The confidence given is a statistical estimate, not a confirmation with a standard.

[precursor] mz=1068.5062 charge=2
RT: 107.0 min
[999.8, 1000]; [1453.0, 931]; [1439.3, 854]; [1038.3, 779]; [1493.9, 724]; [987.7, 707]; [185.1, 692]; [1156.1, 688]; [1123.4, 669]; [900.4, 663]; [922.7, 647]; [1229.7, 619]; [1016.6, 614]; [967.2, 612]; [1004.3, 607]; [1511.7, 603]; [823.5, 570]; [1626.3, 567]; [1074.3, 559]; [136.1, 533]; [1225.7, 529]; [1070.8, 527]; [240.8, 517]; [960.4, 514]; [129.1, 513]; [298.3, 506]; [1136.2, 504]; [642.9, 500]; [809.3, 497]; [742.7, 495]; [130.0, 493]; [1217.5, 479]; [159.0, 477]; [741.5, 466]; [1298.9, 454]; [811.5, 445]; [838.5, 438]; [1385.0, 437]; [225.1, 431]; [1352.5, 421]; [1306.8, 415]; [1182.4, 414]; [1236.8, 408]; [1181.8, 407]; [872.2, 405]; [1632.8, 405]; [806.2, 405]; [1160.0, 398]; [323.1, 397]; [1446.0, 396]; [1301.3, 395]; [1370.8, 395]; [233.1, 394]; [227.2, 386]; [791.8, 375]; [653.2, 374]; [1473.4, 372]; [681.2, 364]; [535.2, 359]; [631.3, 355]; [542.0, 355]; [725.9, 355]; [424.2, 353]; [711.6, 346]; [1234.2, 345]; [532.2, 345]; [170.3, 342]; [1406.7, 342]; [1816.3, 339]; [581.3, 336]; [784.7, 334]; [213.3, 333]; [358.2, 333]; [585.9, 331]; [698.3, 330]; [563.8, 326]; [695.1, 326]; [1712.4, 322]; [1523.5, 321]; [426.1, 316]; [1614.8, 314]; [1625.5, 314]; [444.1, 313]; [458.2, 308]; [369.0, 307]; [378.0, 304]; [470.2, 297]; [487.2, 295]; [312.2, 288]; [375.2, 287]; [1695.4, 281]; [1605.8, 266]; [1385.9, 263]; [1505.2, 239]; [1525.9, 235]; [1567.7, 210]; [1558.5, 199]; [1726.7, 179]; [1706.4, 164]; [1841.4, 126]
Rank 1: KTFSNAWSTNQSMNLNHR
Probability: 90%
Modifications: none | Calculated mass: 2134.9967 Da | Share of listed intensity explained: 6% | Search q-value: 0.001 | Protein's organism: Xenopus laevis
Explained peaks: 159.0 is Imm-W; 312.2 is y2; 426.1 is y3; 631.3 is b6-H2O; 653.2 is y5; 1352.5 is b12; 1558.5 is y13

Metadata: The sample analysed here came from Xenopus laevis. The sample: material: egg extract; extract: biotinylated H3.3 N-terminal tail peptide pull-down, streptavidin beads. Digestion of the proteins employed trypsin. Spectra from Orbitrap Fusion, fragmentation method HCD. Fragment m/z values are accurate only to about 0.5.